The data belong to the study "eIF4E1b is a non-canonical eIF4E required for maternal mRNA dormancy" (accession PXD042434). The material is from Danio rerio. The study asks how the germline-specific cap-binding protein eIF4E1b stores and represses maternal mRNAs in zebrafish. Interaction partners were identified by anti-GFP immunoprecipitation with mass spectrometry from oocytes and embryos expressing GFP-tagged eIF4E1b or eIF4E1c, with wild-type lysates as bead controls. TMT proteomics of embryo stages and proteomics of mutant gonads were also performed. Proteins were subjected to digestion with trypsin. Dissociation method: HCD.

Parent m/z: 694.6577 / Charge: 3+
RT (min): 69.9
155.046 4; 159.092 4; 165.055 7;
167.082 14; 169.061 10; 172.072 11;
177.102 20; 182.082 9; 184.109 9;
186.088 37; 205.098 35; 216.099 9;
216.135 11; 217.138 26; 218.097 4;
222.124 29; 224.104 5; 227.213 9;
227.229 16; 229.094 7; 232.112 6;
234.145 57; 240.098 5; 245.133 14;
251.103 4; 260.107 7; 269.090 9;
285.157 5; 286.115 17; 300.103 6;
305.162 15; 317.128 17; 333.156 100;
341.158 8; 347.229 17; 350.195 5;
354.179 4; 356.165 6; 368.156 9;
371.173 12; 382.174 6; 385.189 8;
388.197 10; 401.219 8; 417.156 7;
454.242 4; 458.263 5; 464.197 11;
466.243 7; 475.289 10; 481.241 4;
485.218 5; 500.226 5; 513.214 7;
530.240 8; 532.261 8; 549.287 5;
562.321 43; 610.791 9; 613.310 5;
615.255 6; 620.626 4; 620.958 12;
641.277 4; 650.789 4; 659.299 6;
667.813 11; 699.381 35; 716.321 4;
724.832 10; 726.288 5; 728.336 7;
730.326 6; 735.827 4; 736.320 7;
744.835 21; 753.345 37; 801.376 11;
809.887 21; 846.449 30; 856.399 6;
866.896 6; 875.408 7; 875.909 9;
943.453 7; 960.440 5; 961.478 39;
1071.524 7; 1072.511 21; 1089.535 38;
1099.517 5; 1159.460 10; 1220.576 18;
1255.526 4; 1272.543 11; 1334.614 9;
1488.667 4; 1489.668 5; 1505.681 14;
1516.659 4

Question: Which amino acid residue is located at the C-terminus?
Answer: Lysine (K).

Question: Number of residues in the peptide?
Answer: Peptide length = 18 residues.

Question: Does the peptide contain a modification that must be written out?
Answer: None.

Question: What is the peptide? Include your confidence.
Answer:
1) FGQMLGNNMQDFHSQISK: 99%

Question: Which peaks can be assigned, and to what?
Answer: y2 +SK (234.145), y3 +I (347.229), y4 +Q (475.289), y5 +S (562.321), y6 +H (699.381), y6++ (350.195), y7 +F (846.449), y8 +D (961.478), y8++ (481.241), y9 +Q (1089.535), y10 +M (1220.576), y10++ (610.791), y11 +N (1334.614), y11++ (667.813), y12++ +N (724.832), y13 +G (1505.681), y13++ (753.345), y14++ +L (809.887), y15++ +M (875.408), b2 +FG (205.098), b3 +Q (333.156), b4 +M (464.197), y2-H2O (216.135), y4-NH3 (458.263), y9-H2O (1071.524), y9-NH3 (1072.511), y11-NH3++ (659.299), y12-NH3++ (716.321), y13-NH3 (1488.667), y13-NH3++ (744.835), y14-NH3++ (801.376), y15-NH3++ (866.896), a2 (177.102), a3 (305.162), int GN (172.072), int GQ (186.088), int SQ (216.099), int ML-CO (217.138), int NN (229.094), int QM-CO (232.112), int ML (245.133), int QM (260.107), int LGN (285.157), int GNN (286.115), int GQM (317.128), int GNNM (417.156), int HSQI (466.243), int FHSQ (500.226), y15++ M+1 (875.909), y13-NH3 M+1 (1489.668)

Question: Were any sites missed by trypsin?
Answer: There are none.